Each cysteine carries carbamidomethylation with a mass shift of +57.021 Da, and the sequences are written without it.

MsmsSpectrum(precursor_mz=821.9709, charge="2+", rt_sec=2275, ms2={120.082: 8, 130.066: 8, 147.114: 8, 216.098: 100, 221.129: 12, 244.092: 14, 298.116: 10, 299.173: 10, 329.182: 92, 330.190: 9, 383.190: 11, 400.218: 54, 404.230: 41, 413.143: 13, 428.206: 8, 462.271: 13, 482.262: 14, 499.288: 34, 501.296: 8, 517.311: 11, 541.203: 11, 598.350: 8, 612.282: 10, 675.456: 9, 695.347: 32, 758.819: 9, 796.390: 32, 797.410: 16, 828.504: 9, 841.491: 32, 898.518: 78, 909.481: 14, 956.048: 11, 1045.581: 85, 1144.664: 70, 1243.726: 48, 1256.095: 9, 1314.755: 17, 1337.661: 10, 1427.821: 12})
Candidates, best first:
- TNLAVVFGPNLLWAK - 99%
Monoisotopic mass: 1641.9243 Da
Bond coverage: 10 of 14
From protein: Rho GTPase-activating protein 1 (ARHGAP1, Q07960)
Protein positions: 390-404
Measured neutral mass: 1641.927 Da
Identified fragments: y(1) = 147.114, y(3) = 404.230, y(4) = 517.311, y(7) = 841.491, y(8) = 898.518, y(9) = 1045.581, y(10) = 1144.664, y(11) = 1243.726, y(12) = 1314.755, y(13) = 1427.821, b(2) = 216.098, b(3) = 329.182, b(4) = 400.218, b(5) = 499.288, b(6) = 598.350, b(4)-NH3 = 383.190, b(5)-NH3 = 482.262, internal NLA = 299.173, Imm-F = 120.082

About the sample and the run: This sample is of Homo sapiens origin. Sample details: run type: fraction series; strain: Hep3B; material: cells; health: hepatocellular carcinoma; method: Q Exactive, data-dependent LC-MS/MS; fraction: fraction 22. Spectra were acquired by HCD fragmentation.